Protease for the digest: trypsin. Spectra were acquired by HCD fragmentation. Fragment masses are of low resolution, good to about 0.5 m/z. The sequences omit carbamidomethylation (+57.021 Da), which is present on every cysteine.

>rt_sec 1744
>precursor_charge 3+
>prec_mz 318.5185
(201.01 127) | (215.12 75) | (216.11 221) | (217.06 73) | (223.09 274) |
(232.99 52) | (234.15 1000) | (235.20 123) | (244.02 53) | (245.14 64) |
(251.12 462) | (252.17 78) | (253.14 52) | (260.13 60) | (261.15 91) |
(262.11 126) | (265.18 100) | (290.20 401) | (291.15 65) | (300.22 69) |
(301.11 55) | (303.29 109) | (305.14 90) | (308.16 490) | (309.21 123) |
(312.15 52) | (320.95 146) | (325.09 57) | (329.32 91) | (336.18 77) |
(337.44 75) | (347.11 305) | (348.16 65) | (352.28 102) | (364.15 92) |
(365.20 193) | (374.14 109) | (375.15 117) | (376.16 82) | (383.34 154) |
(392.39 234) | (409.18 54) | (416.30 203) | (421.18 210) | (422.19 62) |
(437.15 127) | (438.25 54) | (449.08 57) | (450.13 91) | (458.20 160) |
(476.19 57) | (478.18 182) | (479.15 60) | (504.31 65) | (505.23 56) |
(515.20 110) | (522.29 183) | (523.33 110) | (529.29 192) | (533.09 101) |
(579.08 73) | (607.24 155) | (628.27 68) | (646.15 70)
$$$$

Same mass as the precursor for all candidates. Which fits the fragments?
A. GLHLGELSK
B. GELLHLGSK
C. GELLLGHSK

Best fit: A
Compare the matched b and y ions: 11 for A, 4 for B and 3 for C.

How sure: high
Ion assignments:
| m/z | ion |
|---|---|
| 234.15 | y2 |
| 347.11 | y3 |
| 476.19 | y4 |
| 392.39 | y7++ |
| 308.16 | b3 |
| 421.18 | b4 |
| 478.18 | b5 |
| 607.24 | b6 |
| 216.11 | y2-H2O |
| 422.19 | b4 iso1 |
| 479.15 | b5 iso1 |